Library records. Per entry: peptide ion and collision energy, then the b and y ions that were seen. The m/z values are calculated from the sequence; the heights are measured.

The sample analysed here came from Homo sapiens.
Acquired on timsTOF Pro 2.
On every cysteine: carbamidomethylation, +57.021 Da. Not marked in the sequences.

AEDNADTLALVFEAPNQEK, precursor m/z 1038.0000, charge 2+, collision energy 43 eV
276.155|16 (y2)
316.114|16 (b3)
404.214|15 (y3)
430.157|20 (b4)
501.194|43 (b5)
518.257|21 (y4)
615.310|100 (y5)
616.221|27 (b6)
686.347|48 (y6)
717.269|34 (b7)
815.389|30 (y7)
830.353|21 (b8)
901.390|42 (b9)
962.458|74 (y8)
1014.474|29 (b10)
1061.526|30 (y9)
1113.542|22 (b11)
1174.610|22 (y10)
1245.647|32 (y11)
1260.611|4 (b12)
1389.653|4 (b13)

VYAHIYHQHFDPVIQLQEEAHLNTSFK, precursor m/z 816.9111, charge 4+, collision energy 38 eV
334.176|35 (b3)
381.213|41 (y3)
423.727|45 (y7^2)
442.724|43 (b7^2)
459.246|42 (y8^2)
471.235|31 (b4)
482.261|19 (y4)
506.754|11 (b8^2)
523.767|27 (y9^2)
575.283|37 (b9^2)
584.319|69 (b5)
588.288|46 (y10^2)
596.304|35 (y5)
648.817|85 (b10^2)
706.331|100 (b11^2)
708.859|34 (y12^2)
709.388|48 (y6)
747.382|9 (b6)
754.857|40 (b12^2)
772.889|40 (y13^2)
804.391|33 (b13^2)
829.431|39 (y14^2)
846.447|8 (y7)
860.933|22 (b14^2)
884.441|28 (b7)
917.484|31 (y8)
924.963|36 (b15^2)
927.491|33 (y16^2)
981.505|41 (b16^2)
1046.526|21 (y9)
1058.539|38 (y18^2)
1174.577|18 (b19^2)
1175.569|10 (y10)
1303.628|39 (y11)
1416.712|18 (y12)

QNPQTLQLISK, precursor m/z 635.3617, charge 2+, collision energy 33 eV
234.145|47 (y2)
243.109|87 (b2)
340.162|15 (b3)
347.229|56 (y3)
460.313|60 (y4)
468.220|41 (b4)
569.268|15 (b5)
588.372|85 (y5)
682.352|31 (b6)
701.456|100 (y6)
802.503|31 (y7)
810.410|16 (b7)
923.495|31 (b8)
930.562|32 (y8)
1027.615|78 (y9)
1036.579|34 (b9)
1141.658|57 (y10)

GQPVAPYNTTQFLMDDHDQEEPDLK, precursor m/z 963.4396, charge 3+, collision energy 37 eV
260.197|52 (y2)
283.140|73 (b3)
382.208|100 (b4)
453.246|91 (b5)
472.277|43 (y4)
550.298|15 (b6)
555.757|43 (y9^2)
613.270|72 (y10^2)
713.362|38 (b7)
730.362|14 (y6)
792.846|62 (y13^2)
958.436|48 (b17^2)
980.933|70 (y16^2)
1088.479|53 (y18^2)
1170.010|14 (y19^2)
1218.537|72 (y20^2)
1254.055|72 (y21^2)
1352.116|30 (y23^2)
1471.601|14 (y12)

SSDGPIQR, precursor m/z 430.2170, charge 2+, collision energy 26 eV
290.098|7 (b3)
303.178|9 (y2)
347.120|14 (b4)
416.262|12 (y3)
444.173|5 (b5)
513.314|70 (y4)
557.257|12 (b6)
570.336|100 (y5)
685.363|47 (y6)
772.395|22 (y7)

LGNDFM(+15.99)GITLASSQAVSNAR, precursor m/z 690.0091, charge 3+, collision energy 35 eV
246.156|26 (y2)
273.653|20 (y5^2)
360.199|23 (y3)
373.201|25 (y7^2)
400.183|17 (b4)
447.231|44 (y4)
495.752|18 (y10^2)
546.299|100 (y5)
547.251|17 (b5)
552.294|18 (y11^2)
602.818|10 (y12^2)
617.337|68 (y6)
694.286|12 (b6)
745.395|30 (y7)
751.308|13 (b7)
832.427|20 (y8)
864.392|10 (b8)
919.459|32 (y9)
965.440|14 (b9)
990.496|10 (y10)
1103.580|16 (y11)
1204.628|13 (y12)

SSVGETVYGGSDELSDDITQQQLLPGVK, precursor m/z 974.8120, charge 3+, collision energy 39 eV
246.181|13 (y2)
274.140|14 (b3)
331.161|8 (b4)
400.255|100 (y4)
460.204|9 (b5)
505.803|12 (y9^2)
513.340|19 (y5)
556.327|13 (y10^2)
561.251|14 (b6)
612.869|15 (y11^2)
626.424|10 (y6)
660.320|24 (b7)
670.383|3 (y12^2)
754.482|19 (y7)
823.383|3 (b8)
827.954|15 (y15^2)
880.405|11 (b9)
882.541|13 (y8)
937.426|3 (b10)
1010.599|7 (y9)
1024.458|9 (b11)
1050.526|8 (y20^2)
1111.647|9 (y10)
1132.058|7 (y21^2)
1139.485|7 (b12)
1181.592|9 (y22^2)
1224.731|3 (y11)
1381.612|3 (b14)

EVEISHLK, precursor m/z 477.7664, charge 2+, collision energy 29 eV
229.118|32 (b2)
358.161|43 (b3)
397.256|38 (y3)
484.288|66 (y4)
597.372|70 (y5)
726.414|100 (y6)
825.483|24 (y7)

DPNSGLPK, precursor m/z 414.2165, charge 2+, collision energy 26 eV
213.087|9 (b2)
244.166|66 (y2)
327.130|3 (b3)
357.250|13 (y3)
414.162|6 (b4)
414.271|52 (y4)
471.183|28 (b5)
501.303|71 (y5)
584.267|13 (b6)
615.346|100 (y6)
681.320|8 (b7)
712.399|10 (y7)

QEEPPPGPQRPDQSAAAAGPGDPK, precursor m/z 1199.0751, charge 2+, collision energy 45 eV
244.166|100 (y2)
484.204|42 (b4)
513.267|47 (y5)
581.257|70 (b5)
783.400|47 (y9)
1328.623|40 (b12)

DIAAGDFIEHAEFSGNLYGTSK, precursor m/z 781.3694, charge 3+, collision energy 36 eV
229.118|56 (b2)
234.145|19 (y2)
300.155|100 (b3)
335.193|10 (y3)
371.193|61 (b4)
392.214|61 (y4)
428.214|18 (b5)
535.251|10 (b10^2)
537.267|25 (y10^2)
543.241|9 (b6)
555.277|47 (y5)
570.770|49 (b11^2)
637.307|18 (y12^2)
668.361|49 (y6)
690.309|50 (b7)
705.836|41 (y13^2)
770.357|37 (y14^2)
780.852|48 (b15^2)
803.393|46 (b8)
826.899|51 (y15^2)
839.426|33 (y8)
900.434|81 (y16^2)
926.458|18 (y9)
957.947|33 (y17^2)
986.458|91 (y18^2)
1004.458|9 (b19^2)
1021.976|63 (y19^2)
1057.495|99 (y20^2)
1073.526|19 (y10)
1098.498|46 (b21^2)
1202.569|19 (y11)
1273.606|18 (y12)

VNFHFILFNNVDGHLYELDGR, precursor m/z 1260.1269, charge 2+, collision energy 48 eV
232.140|100 (y2)
347.167|66 (y3)
460.251|41 (y4)
498.246|64 (b4)
589.294|44 (y5)
645.314|86 (b5)
752.357|56 (y6)
758.398|47 (b6)
865.441|36 (y7)
871.482|47 (b7)
1002.500|19 (y8)
1059.522|37 (y9)
1174.549|46 (y10)
1246.637|19 (b10)
1387.660|17 (y12)